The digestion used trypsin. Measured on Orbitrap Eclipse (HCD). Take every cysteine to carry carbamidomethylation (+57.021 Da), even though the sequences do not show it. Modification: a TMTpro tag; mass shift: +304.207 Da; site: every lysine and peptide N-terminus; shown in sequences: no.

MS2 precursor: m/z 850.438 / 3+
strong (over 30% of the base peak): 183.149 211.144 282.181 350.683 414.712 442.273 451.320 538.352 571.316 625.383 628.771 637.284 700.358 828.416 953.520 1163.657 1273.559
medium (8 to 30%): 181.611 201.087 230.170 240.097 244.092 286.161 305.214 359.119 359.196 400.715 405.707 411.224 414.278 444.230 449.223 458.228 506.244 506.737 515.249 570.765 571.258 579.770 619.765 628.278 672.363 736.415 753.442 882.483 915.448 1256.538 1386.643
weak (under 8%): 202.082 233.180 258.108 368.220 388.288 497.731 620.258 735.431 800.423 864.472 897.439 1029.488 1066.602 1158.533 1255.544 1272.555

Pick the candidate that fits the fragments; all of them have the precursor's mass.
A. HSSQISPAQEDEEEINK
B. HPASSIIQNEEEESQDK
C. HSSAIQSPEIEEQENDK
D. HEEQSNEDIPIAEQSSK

Chosen: D (HEEQSNEDIPIAEQSSK). Ion types: b and y; matched: 2 for A, 2 for B, 2 for C and 24 for D.

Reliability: 0.99
What each peak is: 183.149: int(IP-CO), 201.087: int(AE), 202.082: int(SN), 211.144: int(IP), 240.097: int(EQ-H2O), 244.092: int(NE), 258.108: int(EQ), 282.181: int(PIA), 286.161: b2++, 305.214: intact tag, 350.683: b3++, 359.119: int(NED), 368.220: y4-H2O++, 405.707: b4-H2O++, 411.224: int(PIAE), 414.278: a1, 414.712: b4++, 442.273: b1, 449.223: b5-H2O++, 451.320: y1, 458.228: b5++, 506.244: b6-H2O++, 506.737: b6-NH3++, 515.249: b6++, 538.352: y2, 570.765: b7-H2O++, 571.258: b7-NH3++, 571.316: b2, 579.770: b7++, 625.383: y3, 628.278: b8-H2O++, 628.771: b8-NH3++, 637.284: b8++, 672.363: a3, 700.358: b3, 735.431: y4-H2O, 736.415: y4-NH3, 753.442: y4, 800.423: a4, 828.416: b4, 864.472: y5-H2O, 882.483: y5, 897.439: b5-H2O, 915.448: b5, 953.520: y6, 1029.488: b6, 1066.602: y7, 1158.533: b7, 1163.657: y8, 1255.544: b8-H2O, 1256.538: b8-NH3, 1273.559: b8, 1386.643: b9